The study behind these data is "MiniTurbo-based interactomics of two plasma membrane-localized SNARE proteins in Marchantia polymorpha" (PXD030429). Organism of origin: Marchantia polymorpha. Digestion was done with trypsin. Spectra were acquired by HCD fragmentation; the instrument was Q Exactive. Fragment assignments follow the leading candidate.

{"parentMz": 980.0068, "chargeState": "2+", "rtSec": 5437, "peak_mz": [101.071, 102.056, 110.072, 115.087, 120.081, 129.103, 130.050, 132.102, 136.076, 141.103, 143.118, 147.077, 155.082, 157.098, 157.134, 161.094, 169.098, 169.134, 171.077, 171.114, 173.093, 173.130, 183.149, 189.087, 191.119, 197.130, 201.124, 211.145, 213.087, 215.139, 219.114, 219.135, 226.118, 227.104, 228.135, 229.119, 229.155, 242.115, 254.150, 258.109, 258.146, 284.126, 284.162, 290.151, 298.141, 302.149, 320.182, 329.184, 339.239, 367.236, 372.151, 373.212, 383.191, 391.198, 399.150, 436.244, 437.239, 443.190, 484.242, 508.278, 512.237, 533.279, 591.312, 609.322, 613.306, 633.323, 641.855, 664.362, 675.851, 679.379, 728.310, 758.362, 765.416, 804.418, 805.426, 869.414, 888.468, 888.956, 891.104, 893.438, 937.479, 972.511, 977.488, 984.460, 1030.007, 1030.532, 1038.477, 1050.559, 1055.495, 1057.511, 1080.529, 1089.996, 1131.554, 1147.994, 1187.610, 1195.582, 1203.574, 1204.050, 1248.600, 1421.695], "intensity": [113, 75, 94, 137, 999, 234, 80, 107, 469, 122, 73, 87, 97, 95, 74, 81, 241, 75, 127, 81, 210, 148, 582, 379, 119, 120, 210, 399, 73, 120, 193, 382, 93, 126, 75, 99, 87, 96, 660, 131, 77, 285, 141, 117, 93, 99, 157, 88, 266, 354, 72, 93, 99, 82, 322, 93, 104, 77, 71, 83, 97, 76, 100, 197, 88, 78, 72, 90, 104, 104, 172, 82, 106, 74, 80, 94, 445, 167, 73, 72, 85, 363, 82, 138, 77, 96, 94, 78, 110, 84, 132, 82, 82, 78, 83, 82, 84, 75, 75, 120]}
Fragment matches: 101.071 (imm Q), 102.056 (imm E), 120.081 (imm F), 129.103 (a2), 132.102 (y1), 157.098 (b2), 201.124 (y2-H2O), 219.135 (y2), 254.150 (b3), 290.151 (int. AFA), 298.141 (int. PEA), 320.182 (y3), 329.184 (int. TLN), 339.239 (a4), 367.236 (b4), 372.151 (int. NQE), 373.212 (y4-H2O), 391.198 (int. AFAT), 437.239 (int. PLPE), 443.190 (int. NQEA), 508.278 (int. PLPEA), 591.312 (y6-H2O), 609.322 (y6), 664.362 (b7), 765.416 (b8)
Putative IDs:
1. GVPLPEATTLNQEAFATSL, firm, 99%
Molecular formula: C87H139N21O30; Calculated monoisotopic mass: 1957.9997 Da; Explained intensity: 33%; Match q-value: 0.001; Protein match: EF-hand domain-containing protein (AXG93_2953s1030, A0A176WMY0); Location: 74-92; Protein's organism: Marchantia polymorpha; Precursor neutral mass: 1957.999 Da; Termini: one end was not made by the enzyme